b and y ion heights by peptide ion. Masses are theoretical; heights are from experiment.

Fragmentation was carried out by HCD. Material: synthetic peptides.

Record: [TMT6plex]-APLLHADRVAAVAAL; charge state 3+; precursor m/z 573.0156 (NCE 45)
132.102/649 (y_1)
203.139/280 (y_2)
301.207/999 (b_1)
381.247/160 (b_5++)
398.260/180 (b_2)
416.766/90 (b_6++)
474.279/130 (b_7++)
511.344/589 (b_3)
552.330/260 (b_8++)
601.864/140 (b_9++)
603.851/100 (y_12++)
624.428/529 (b_4)
637.383/659 (b_10++)
672.901/709 (b_11++)
722.435/160 (b_12++)
761.487/70 (b_5)
885.515/50 (y_9)
947.551/90 (b_7)
956.552/80 (y_10)

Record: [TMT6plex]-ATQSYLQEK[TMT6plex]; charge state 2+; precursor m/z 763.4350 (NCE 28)
301.207/799 (b_1)
376.276/999 (y_1)
402.255/549 (b_2)
505.318/559 (y_2)
530.314/490 (b_3)
617.346/460 (b_4)
633.377/569 (y_3)
746.461/579 (y_4)
780.409/569 (b_5)
893.493/500 (b_6)
909.524/290 (y_5)
996.556/440 (y_6)
1021.552/340 (b_7)
1124.615/200 (y_7)
1150.594/310 (b_8)
1225.663/360 (y_8)

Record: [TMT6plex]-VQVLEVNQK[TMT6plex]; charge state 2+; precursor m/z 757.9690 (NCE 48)
329.239/859 (b_1)
376.276/190 (y_1)
457.297/999 (b_2)
504.334/70 (y_2)
556.366/320 (b_3)
618.377/70 (y_3)
669.450/130 (b_4)
717.446/20 (y_4)
798.492/100 (b_5)
897.561/10 (b_6)

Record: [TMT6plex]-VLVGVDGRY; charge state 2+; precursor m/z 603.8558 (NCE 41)
182.081/70 (y_1)
329.239/619 (b_1)
338.182/30 (y_2)
395.204/999 (y_3)
442.323/589 (b_2)
510.231/40 (y_4)
513.319/40 (b_8++)
541.391/300 (b_3)
598.413/549 (b_4)
609.299/20 (y_5)
666.321/110 (y_6)
697.481/100 (b_5)
765.389/110 (y_7)
812.508/310 (b_6)
869.529/70 (b_7)
878.473/190 (y_8)

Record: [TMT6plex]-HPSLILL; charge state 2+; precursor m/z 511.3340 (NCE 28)
132.102/30 (y_1)
245.186/300 (y_2)
332.703/619 (b_4++)
358.270/10 (y_3)
367.229/120 (b_1)
389.245/999 (b_5++)
445.787/230 (b_6++)
551.314/50 (b_3)
655.439/10 (y_6)
664.398/380 (b_4)
777.482/539 (b_5)
890.566/50 (b_6)

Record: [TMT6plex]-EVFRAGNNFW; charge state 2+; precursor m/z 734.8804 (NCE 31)
205.097/490 (y_1)
352.166/280 (y_2)
359.213/789 (b_1)
445.258/140 (b_6++)
458.281/639 (b_2)
502.280/210 (b_7++)
559.301/999 (b_8++)
605.350/470 (b_3)
632.835/669 (b_9++)
761.451/190 (b_4)
1003.552/200 (b_7)
1011.480/410 (y_8)
1110.548/859 (y_9)
1117.595/290 (b_8)

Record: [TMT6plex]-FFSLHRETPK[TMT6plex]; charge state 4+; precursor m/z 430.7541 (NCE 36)
237.168/260 (y_2++)
332.864/20 (y_6+++)
339.866/30 (b_6+++)
376.276/999 (y_1)
382.880/30 (b_7+++)
416.563/30 (b_8+++)
431.245/130 (b_5++)
473.328/939 (y_2)
498.793/440 (y_6++)
509.295/80 (b_6++)
555.335/220 (y_7++)
573.817/80 (b_7++)
598.851/40 (y_8++)
611.339/150 (b_3)
624.340/70 (b_8++)
672.385/30 (y_9++)
703.419/150 (y_4)
724.423/30 (b_4)
861.482/30 (b_5)

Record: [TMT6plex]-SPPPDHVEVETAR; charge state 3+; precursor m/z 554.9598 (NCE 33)
175.119/70 (y_1)
317.202/123 (b_1)
347.204/70 (y_3)
414.255/35 (b_2)
430.727/999 (b_6++)
470.746/245 (y_8++)
476.246/88 (y_4)
480.261/210 (b_7++)
544.782/210 (b_8++)
575.315/175 (y_5)
594.317/53 (b_9++)
658.838/35 (b_10++)
673.839/70 (y_12++)
704.357/491 (y_6)
723.387/368 (b_5)
803.426/228 (y_7)
940.485/18 (y_8)
1055.512/18 (y_9)

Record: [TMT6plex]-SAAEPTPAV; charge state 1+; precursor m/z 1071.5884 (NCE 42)
189.123/50 (y_2)
286.176/280 (y_3)
317.202/589 (b_1)
388.239/999 (b_2)
459.276/889 (b_3)
588.319/579 (b_4)
685.372/150 (b_5)
786.419/30 (b_6)

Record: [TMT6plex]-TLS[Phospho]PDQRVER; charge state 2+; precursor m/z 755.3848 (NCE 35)
175.119/869 (y_1)
304.162/110 (y_2)
331.218/619 (b_1)
403.230/190 (y_3)
444.302/450 (b_2)
687.390/999 (y_5)
823.380/210 (b_5)
899.469/509 (y_7)

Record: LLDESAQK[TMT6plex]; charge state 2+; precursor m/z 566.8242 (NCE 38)
227.175/390 (b_2)
331.705/20 (y_4++)
342.202/390 (b_3)
376.276/999 (y_1)
471.245/30 (b_4)
504.334/979 (y_2)
575.371/769 (y_3)
662.403/899 (y_4)
791.446/270 (y_5)
906.473/669 (y_6)
1019.557/30 (y_7)